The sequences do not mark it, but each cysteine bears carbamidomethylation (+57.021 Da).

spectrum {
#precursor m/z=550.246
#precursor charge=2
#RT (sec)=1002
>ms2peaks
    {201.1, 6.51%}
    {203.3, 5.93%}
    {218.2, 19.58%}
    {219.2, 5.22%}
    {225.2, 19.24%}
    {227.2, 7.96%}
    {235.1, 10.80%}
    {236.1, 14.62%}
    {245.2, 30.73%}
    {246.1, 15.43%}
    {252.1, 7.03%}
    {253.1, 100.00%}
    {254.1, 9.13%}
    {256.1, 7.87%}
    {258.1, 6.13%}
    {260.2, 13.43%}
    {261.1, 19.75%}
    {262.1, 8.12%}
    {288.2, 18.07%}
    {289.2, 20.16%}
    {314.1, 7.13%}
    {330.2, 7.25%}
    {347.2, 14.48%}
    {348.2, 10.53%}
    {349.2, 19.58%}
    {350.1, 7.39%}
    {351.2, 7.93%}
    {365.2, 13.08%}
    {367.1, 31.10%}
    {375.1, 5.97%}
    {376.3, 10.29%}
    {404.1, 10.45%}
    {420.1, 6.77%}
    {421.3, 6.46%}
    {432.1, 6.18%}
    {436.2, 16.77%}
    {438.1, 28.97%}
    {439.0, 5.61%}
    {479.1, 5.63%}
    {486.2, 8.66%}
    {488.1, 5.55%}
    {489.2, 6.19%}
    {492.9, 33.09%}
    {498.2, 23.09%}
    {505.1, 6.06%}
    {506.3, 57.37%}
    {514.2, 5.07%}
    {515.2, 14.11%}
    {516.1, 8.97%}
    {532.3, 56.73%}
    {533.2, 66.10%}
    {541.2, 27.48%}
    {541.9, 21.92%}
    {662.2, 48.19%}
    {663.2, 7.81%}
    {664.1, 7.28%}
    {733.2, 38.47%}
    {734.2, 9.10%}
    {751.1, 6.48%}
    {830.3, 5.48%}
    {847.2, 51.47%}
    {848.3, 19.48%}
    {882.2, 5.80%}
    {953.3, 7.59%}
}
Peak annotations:
y2 218.2
y3 349.2
y4 436.2
y6 662.2
y7 733.2
y8 847.2
y9^2 492.9
b2 253.1
b3 367.1
b4 438.1
b7 751.1
b7^2 376.3
b8 882.2
b9 953.3
y2-NH3 201.1
y8-NH3 830.3
b2-H2O 235.1
b4-H2O 420.1
a2 225.2
precursor-H2O^2 541.2
b4 M+1 439.0
y6 M+1 663.2
y7 M+1 734.2
y8 M+1 848.3
Possible sequences:
#1 DHNAPESMAK, confident
Modifications: none; Formula: C44H70N14O17S; Explained intensity: 48%; Bonds covered: 8 of 9; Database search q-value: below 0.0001; Source protein: Uncharacterized transporter YdgF (ydgF, P96704); Organism: Bacillus subtilis; Precursor neutral mass: 1098.477 Da

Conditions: The specimen is from Bacillus subtilis subsp. subtilis NCIB 3610 = ATCC 6051 = DSM 10. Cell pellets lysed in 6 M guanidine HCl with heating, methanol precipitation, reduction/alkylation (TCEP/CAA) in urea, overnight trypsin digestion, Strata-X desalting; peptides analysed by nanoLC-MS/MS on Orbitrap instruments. Sample details: strain: NCIB 3610; material: pellicle biofilm cells; time: 28 h. The protease here was trypsin. Fragmentation = HCD. Fragment m/z values are accurate only to about 0.5.